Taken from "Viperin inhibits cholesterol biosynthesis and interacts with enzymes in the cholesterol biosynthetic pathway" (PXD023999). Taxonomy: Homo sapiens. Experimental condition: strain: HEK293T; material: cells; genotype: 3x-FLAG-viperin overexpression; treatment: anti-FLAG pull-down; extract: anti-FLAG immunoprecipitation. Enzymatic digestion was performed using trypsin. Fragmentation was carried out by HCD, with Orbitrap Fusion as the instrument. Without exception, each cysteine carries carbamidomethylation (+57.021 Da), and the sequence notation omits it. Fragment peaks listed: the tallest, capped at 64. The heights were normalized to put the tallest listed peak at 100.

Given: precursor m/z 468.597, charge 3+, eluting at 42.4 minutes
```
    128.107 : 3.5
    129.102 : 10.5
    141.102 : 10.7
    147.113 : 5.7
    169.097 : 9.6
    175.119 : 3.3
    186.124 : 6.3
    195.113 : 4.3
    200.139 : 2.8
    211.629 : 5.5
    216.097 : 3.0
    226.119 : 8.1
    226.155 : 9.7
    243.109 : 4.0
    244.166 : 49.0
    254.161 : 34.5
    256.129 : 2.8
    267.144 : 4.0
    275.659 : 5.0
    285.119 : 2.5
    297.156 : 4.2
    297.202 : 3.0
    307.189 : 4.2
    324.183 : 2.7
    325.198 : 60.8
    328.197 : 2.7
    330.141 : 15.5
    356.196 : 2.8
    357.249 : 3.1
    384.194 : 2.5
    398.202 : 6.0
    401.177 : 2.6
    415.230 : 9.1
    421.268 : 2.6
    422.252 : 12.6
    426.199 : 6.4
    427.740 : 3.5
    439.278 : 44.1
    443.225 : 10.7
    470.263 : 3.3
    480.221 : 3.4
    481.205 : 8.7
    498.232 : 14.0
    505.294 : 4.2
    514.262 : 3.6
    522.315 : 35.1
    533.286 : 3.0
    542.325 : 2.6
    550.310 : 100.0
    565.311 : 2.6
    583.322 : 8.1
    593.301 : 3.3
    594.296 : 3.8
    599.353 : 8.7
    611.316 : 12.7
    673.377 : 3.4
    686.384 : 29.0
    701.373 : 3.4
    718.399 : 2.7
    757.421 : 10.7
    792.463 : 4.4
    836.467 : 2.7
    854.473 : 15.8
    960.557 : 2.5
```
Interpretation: RPAPQPASGANIPK
ID confidence: confident
Mods: none
Explained intensity: 74%
Cleavages seen: 11 of 13
Protein match: Triacylglycerol hydrolase DDHD2 (DDHD2, O94830)
Protein positions: 452-465
Precursor neutral mass: 1402.769 Da
Order not fixed by the main ion series: R1-P2, A10-N11
Peaks accounted for: 147.11: y1 | 244.17: y2 | 357.25: y3 | 542.33: y5 | 599.35: y6 | 686.38: y7 | 757.42: y8 | 854.47: y9 | 427.74: y9(2+) | 254.16: b2 | 325.20: b3 | 422.25: b4 | 211.63: b4(2+) | 550.31: b5 | 275.66: b5(2+) | 324.18: b6(2+) | 718.40: b7 | 129.10: y1-H2O | 226.16: y2-H2O | 836.47: y9-H2O | 307.19: b3-H2O | 533.29: b5-NH3 | 267.14: b5-NH3(2+) | 701.37: b7-NH3 | 297.20: a3 | 522.32: a5 | 141.10: int(PA-CO) | 169.10: int(PA) | 216.10: int(ASG) | 226.12: int(PQ) | 243.11: int(GAN) | 256.13: int(PAS) | 297.16: int(APQ) | 330.14: int(SGAN) | 356.20: int(GANI) | 498.23: int(PASGAN)